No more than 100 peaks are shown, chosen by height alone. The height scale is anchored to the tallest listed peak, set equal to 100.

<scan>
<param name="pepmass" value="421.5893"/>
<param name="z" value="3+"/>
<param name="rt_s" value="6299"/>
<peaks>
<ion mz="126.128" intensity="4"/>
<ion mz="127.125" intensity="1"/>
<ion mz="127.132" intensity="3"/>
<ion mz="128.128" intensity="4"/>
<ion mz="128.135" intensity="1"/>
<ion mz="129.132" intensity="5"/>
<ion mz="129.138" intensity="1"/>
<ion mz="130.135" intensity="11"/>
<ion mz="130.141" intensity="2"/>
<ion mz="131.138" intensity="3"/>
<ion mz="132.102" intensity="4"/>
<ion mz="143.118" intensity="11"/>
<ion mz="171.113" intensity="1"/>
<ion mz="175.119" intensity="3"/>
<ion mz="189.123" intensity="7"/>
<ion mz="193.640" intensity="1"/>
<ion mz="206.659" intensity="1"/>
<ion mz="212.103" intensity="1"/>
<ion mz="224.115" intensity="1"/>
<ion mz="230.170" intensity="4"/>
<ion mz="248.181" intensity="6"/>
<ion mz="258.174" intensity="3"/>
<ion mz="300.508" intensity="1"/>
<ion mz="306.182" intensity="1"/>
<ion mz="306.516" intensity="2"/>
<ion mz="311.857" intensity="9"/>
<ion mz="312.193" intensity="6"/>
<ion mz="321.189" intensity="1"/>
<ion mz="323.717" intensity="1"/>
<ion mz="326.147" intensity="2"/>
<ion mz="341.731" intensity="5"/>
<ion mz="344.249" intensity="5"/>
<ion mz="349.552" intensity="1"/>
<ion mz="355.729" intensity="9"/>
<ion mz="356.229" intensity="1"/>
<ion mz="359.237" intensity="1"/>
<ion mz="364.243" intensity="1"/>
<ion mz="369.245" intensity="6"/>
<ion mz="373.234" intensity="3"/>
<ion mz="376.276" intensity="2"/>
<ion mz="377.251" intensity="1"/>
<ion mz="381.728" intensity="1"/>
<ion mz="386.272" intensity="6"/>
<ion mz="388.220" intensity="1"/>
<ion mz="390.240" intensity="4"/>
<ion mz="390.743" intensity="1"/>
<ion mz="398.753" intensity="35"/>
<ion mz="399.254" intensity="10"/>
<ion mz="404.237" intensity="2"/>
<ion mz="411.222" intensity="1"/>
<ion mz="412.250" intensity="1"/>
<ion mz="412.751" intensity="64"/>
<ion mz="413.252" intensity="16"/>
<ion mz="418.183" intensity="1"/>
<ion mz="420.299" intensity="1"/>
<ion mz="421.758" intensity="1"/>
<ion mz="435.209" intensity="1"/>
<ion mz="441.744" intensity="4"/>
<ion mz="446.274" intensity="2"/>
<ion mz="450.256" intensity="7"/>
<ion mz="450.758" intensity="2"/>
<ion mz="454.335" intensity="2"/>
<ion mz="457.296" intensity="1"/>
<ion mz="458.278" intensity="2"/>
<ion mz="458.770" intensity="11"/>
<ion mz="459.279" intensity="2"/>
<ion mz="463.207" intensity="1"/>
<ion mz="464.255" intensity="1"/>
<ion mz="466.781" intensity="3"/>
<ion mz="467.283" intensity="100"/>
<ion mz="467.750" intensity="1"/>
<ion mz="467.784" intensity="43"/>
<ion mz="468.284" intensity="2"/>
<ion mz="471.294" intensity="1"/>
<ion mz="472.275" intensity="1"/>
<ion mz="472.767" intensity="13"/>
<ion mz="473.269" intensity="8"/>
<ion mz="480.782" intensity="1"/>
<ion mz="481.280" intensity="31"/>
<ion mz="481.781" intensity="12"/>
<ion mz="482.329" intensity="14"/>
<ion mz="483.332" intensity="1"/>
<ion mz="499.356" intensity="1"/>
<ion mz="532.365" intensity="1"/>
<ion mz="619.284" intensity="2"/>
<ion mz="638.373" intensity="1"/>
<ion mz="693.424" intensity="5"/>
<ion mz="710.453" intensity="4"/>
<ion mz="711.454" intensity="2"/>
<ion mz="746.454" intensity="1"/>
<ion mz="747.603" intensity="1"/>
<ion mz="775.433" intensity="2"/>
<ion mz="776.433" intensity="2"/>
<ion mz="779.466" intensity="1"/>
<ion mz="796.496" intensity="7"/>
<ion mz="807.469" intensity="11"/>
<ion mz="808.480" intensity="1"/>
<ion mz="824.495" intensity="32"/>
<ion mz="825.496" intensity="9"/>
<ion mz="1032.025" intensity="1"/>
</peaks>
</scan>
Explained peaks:
126.128	reporter ion
127.125	reporter ion
127.132	reporter ion
128.128	reporter ion
128.135	reporter ion
129.132	reporter ion
129.138	reporter ion
130.135	reporter ion
130.141	reporter ion
131.138	reporter ion
132.102	y1
171.113	y2-H2O
189.123	y2
193.640	b1^2+
212.103	PN internal
230.170	whole tag
326.147	PNN internal
355.729	b4^2+
356.229	b4^2+ M+1
386.272	b1
404.237	b5-NH3^2+
412.751	b5^2+
413.252	b5^2+ M+1
463.207	PNNH internal
472.275	b6-H2O^2+
472.767	b6-NH3^2+
473.269	b6-NH3^2+ M+1
481.280	b6^2+
481.781	b6^2+ M+1
482.329	b2-NH3
483.332	b2-NH3 M+1
499.356	b2
693.424	b4-NH3
710.453	b4
711.454	b4 M+1
796.496	a5
807.469	b5-NH3
824.495	b5
825.496	b5 M+1
Proposed peptides: {"[TMT6plex]-RLPNNHIGI": 0.99}
Modified residues: a TMT 6/10/11-plex tag on the N-terminus; Monoisotopic mass: 1261.7458 Da; Share of listed intensity explained: 48%; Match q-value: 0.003; Source protein: Filamin-B (FLNB, O75369); Residues: 1956-1964; Neutral mass: 1261.746 Da; Residues the ladder does not order: P3-N4

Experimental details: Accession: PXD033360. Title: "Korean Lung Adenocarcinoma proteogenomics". Species of origin: Homo sapiens. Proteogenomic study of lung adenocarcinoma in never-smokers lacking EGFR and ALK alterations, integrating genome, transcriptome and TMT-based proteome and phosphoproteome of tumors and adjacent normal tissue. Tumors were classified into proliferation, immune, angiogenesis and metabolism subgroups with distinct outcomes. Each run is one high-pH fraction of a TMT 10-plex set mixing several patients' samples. Experimental condition: material: lung tissue; clinical group: never-smoker lung adenocarcinoma without EGFR or ALK alteration; extract: tryptic peptides, high-pH reversed-phase fraction, global proteome; fraction: 1. The protease here was trypsin. The instrument in this experiment was Q Exactive; ions were fragmented by HCD.